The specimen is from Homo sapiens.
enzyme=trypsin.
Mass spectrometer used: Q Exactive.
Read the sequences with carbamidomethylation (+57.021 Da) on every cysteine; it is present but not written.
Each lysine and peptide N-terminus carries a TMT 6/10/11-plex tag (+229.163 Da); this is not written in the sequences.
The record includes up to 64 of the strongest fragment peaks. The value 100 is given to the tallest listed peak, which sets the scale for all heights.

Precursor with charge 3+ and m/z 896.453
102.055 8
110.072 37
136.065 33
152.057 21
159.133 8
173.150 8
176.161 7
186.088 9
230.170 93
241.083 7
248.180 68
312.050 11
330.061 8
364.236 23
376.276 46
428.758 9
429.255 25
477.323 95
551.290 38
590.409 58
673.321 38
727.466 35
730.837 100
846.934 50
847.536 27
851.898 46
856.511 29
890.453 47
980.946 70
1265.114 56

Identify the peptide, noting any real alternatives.
VASRVDEDEDDLEEEHITK
ID confidence: firm

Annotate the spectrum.
376.276: y1 | 477.323: y2 | 590.409: y3 | 727.466: y4 | 364.236: y4^2+ | 856.511: y5 | 428.758: y5^2+ | 429.255: b6^2+ | 551.290: b8^2+ | 673.321: b10^2+ | 730.837: b11^2+ | 851.898: b13^2+ | 980.946: b15^2+ | 890.453: precursor-18^3+ | 102.055: Imm-E | 110.072: Imm-H | 230.170: tag ion

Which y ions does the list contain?
y1, y2, y3, y4 and y5.